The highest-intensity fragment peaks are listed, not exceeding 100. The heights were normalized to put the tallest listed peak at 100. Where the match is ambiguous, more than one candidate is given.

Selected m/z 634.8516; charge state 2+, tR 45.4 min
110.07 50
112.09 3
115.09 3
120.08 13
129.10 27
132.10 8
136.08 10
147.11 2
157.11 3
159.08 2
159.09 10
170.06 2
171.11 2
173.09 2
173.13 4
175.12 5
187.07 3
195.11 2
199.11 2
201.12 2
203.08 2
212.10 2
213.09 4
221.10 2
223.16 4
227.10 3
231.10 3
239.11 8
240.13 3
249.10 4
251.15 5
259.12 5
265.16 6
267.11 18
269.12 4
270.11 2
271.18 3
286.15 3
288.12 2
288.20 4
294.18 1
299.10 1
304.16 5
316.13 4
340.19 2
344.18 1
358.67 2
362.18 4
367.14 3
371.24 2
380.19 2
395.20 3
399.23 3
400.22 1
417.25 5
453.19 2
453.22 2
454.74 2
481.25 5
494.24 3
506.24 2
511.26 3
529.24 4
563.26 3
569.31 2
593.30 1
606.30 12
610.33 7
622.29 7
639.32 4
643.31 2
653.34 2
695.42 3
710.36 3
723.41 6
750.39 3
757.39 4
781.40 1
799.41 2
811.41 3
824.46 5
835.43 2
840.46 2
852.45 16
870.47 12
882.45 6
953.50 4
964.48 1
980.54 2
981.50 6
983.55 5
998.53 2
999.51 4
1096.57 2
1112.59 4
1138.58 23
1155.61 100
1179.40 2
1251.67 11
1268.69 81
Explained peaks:
  112.09 imm R-NH3
  132.10 y1
  269.12 b2-NH3
  271.18 y2-NH3
  286.15 b2
  288.20 y2
  371.24 a3
  399.23 b3
  400.22 y3-NH3
  417.25 y3
  569.31 b9++
  593.30 b5-NH3
  610.33 b5
  695.42 a6
  723.41 b6
  824.46 a7
  835.43 b7-NH3
  852.45 b7
  870.47 y7
  953.50 a8
  964.48 b8-NH3
  981.50 b8
  983.55 y8
  1112.59 y9
  1268.69 parent
Best match: RELPNIEERI, 0.90
Monoisotopic mass: 1267.6884 Da; Explained intensity: 29%; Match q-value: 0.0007; Species: Homo sapiens; Neutral mass: 1267.689 Da; Residues whose order the peaks leave open: P4-N5

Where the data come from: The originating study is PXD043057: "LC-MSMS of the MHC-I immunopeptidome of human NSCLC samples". The sample material stems from Homo sapiens. Sample details: material: lung tumor tissue; clinical group: non-small cell lung carcinoma; extract: MHC class I immunoprecipitation (W6/32), eluted peptides. The samples were not digested with a protease. The data come from orbitrap.